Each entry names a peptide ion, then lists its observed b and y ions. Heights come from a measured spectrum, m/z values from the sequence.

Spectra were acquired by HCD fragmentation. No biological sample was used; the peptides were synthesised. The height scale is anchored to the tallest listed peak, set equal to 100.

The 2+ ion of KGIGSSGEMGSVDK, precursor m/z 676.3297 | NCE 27
147.113;61% = y1
186.124;21% = b2
262.140;76% = y2
299.208;34% = b3
356.229;10% = b4
361.208;16% = y3
443.261;16% = b5
448.240;10% = y4
452.713;8% = b10++
496.229;6% = b11++
505.262;25% = y5
530.293;8% = b6
603.277;9% = b13++
612.282;8% = y13++
636.302;37% = y6
716.357;20% = b8
822.366;19% = y8
847.398;15% = b9
904.419;15% = b10
909.398;31% = y9
991.451;22% = b11
996.430;25% = y10
1053.452;92% = y11
1090.520;47% = b12
1166.536;27% = y12
1205.547;58% = b13
1223.557;100% = y13

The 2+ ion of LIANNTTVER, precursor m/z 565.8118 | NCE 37
175.119;21% = y1
227.175;27% = b2
298.213;3% = b3
304.162;6% = y2
403.230;7% = y3
504.278;13% = y4
605.325;15% = y5
719.368;18% = y6
833.411;26% = y7
904.448;100% = y8
1017.532;7% = y9

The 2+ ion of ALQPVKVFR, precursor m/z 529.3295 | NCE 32
175.119;4% = y1
185.128;15% = b2
313.187;7% = b3
322.187;3% = y2
373.240;18% = y6++
421.256;5% = y3
437.269;2% = y7++
493.811;2% = y8++
549.351;9% = y4
648.419;6% = y5
745.472;100% = y6
873.531;11% = y7

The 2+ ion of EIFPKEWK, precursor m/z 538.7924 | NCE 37
147.113;29% = y1
243.134;58% = b2
295.668;2% = y4++
333.192;76% = y2
344.195;62% = y5++
390.202;1% = b3
417.729;24% = y6++
462.235;34% = y3
474.271;3% = y7++
590.330;29% = y4
687.382;100% = y5
744.393;2% = b6
834.451;33% = y6

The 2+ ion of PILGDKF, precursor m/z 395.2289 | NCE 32
166.086;53% = y1
211.144;100% = b2
294.181;74% = y2
324.228;8% = b3
381.250;5% = b4
409.208;23% = y3
466.230;57% = y4
496.277;15% = b5
579.314;93% = y5
624.372;4% = b6
692.398;43% = y6